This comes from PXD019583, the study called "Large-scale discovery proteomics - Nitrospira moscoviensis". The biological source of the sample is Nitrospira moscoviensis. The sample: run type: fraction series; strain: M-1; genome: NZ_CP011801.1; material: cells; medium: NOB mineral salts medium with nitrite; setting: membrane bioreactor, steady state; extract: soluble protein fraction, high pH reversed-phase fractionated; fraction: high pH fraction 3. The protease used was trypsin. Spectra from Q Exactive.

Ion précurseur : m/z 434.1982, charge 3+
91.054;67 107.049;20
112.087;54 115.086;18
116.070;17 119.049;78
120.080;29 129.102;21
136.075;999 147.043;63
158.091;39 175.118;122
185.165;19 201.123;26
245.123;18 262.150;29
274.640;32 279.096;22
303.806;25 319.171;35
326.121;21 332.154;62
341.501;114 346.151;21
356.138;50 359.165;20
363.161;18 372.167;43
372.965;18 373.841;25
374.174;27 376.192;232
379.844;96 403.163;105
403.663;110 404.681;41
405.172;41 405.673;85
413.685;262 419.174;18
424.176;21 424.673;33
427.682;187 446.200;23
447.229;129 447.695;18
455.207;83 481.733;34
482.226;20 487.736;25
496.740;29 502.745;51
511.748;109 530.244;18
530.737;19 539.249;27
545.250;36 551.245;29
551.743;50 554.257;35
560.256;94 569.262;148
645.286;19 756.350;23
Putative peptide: YDLVVPEAGGSR plus a calcium ion in place of two protons (+37.947 Da), site not determined
Assignment confidence: probable, 90%
Protein: Plastocyanin-like domain-containing protein (NITMOv2_3660, A0A0K2GHG0)
Residues: 1156-1167
Species: Nitrospira moscoviensis
Neutral mass: 1299.573 Da
Peak assignments:
112.087 Imm-R-NH3
136.075 Imm-Y
158.091 y1-NH3+
175.118 y1+
245.123 y2-NH3+
262.150 y2+
279.096 b2+
303.806 y9+++
319.171 y3+
341.501 y10+++
356.138 y7++
359.165 y4-NH3+
376.192 y4+
379.844 y11+++
405.673 y8++
446.200 y9-H2O++
447.229 y5+
455.207 y9++
502.745 y10-H2O++
511.748 y10++
560.256 y11-H2O++
569.262 y11++